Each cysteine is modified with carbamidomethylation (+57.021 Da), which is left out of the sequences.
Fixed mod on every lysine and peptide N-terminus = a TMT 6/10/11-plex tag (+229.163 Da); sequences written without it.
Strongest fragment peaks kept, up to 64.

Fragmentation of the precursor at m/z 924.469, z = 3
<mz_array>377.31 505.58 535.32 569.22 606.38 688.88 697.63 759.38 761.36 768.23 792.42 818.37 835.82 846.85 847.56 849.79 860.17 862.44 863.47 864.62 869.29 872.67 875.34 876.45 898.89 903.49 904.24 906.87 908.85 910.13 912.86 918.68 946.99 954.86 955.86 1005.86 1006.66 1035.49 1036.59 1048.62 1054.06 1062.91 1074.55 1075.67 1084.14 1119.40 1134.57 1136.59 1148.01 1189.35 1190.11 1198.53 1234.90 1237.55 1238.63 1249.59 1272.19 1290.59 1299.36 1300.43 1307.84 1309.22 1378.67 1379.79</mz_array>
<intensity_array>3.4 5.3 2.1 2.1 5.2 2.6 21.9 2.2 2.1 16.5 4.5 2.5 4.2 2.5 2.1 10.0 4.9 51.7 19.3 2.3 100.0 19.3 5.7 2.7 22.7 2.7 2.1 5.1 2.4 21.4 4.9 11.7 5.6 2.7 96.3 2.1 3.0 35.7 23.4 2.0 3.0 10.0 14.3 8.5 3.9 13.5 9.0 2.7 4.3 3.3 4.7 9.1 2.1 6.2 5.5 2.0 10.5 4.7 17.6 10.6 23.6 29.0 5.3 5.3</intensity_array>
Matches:
1. FQTWQDTLERYPDTLLGSSER - confident, 99%
Mods: only the fixed ones; Formula: C120[13C]4H188N31[15N]O40; Bonds covered: 15 of 20; Measured neutral mass: 2770.385 Da; Order not shown by the fragments: Q2-T3, Q5-D6, P12-D13, G17-S19
Fragment ions:
535.32 → y5
761.36 → y7
862.44 → y8
1074.55 → y10
1237.55 → y11
697.63 → y12++
818.37 → y14++
869.29 → y15++
1198.53 → y20++
377.31 → b1
606.38 → b3
792.42 → b4
1035.49 → b6
1136.59 → b7
1249.59 → b8
1378.67 → b9
768.23 → b10++
849.79 → b11++
955.86 → b13++
1062.91 → b15++
1234.90 → b19++
1299.36 → b20++
903.49 → b5-NH3
1119.40 → b16++ or b7-NH3
918.68 → prec-H2O+++
863.47 → y8 iso1
1036.59 → b6 iso1
1075.67 → y10 iso1
1238.63 → y11 iso1
1379.79 → b9 iso1

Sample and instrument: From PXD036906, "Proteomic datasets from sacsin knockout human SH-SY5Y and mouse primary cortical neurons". organism=Mus musculus. For digestion, trypsin was used. Fragmented by CID. Fragment tolerance: 0.5 m/z.